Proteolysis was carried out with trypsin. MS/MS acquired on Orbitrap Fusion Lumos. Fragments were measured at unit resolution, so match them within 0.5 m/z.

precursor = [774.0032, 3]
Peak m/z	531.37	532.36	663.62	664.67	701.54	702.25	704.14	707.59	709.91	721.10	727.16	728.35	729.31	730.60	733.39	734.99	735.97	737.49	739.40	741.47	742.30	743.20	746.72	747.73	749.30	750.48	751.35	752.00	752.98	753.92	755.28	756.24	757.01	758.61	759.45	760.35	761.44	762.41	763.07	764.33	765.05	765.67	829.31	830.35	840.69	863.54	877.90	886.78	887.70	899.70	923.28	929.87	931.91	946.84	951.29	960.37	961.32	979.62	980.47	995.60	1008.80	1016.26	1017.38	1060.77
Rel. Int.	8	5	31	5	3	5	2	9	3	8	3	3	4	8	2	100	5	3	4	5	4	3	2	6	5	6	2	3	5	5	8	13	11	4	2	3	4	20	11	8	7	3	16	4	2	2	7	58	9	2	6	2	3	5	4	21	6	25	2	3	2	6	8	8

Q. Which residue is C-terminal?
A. Arginine (R).

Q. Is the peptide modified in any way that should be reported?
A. No modifications to list.

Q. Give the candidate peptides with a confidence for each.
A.
1. EASNFDDTDPTVTHVTQGDDR | very high

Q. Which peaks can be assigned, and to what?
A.
663.62: y12++
707.59: y19+++
721.10: y13++
762.41: y14-H2O++ or b7-NH3
829.31: y15++
886.78: y16++
960.37: y17++
1017.38: y18++
1060.77: y19++